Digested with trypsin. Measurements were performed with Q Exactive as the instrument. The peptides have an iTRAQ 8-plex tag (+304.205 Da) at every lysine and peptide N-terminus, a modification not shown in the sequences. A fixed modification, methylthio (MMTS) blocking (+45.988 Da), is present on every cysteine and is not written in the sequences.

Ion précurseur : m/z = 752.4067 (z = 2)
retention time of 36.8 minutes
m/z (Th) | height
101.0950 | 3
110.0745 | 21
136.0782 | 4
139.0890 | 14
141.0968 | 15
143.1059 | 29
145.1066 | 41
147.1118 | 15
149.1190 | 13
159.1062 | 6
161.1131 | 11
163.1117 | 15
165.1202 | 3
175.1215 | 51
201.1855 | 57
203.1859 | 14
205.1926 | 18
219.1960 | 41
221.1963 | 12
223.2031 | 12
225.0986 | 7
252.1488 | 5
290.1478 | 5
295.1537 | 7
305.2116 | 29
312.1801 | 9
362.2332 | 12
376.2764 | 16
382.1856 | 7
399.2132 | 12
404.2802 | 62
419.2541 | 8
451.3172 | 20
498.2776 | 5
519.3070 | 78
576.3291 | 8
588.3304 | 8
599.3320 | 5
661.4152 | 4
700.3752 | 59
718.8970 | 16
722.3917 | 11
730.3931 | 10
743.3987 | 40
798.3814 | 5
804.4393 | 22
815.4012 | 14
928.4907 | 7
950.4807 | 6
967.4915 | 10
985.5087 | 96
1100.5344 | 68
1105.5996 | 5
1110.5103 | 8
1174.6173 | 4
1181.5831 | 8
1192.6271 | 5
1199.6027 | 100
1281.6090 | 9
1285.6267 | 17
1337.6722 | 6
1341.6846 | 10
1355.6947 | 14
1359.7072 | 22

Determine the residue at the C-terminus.
Arginine, i.e. R.

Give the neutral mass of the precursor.
Neutral mass: 1502.799 Da; formula: (m/z − 1.00728) × 2.

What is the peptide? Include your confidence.
1. VDGIDTTVSHR (99%)

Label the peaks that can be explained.
175.1215 (y1), 312.1801 (y2), 399.2132 (y3), 498.2776 (y4), 599.3320 (y5), 700.3752 (y6), 815.4012 (y7), 928.4907 (y8), 985.5087 (y9), 1100.5344 (y10), 404.2802 (b1), 519.3070 (b2), 576.3291 (b3), 804.4393 (b5), 1105.5996 (b8), 1192.6271 (b9), 295.1537 (y2-NH3), 382.1856 (y3-NH3), 798.3814 (y7-NH3), 967.4915 (y9-H2O), 1174.6173 (b9-H2O), 743.3987 (p-H2O^2+), 225.0986 (internal SH), 305.2116 (whole tag)

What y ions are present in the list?
y1, y2, y3, y4, y5, y6, y7, y8, y9 and y10.

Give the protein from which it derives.
Prolyl endopeptidase (Lalb_Chr02g0144131, A0A6A4QWR7, Lupinus albus), residues 341 to 351 (not unique: other genes encoding it, 2).

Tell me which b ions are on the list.
b1, b2, b3, b5, b8 and b9.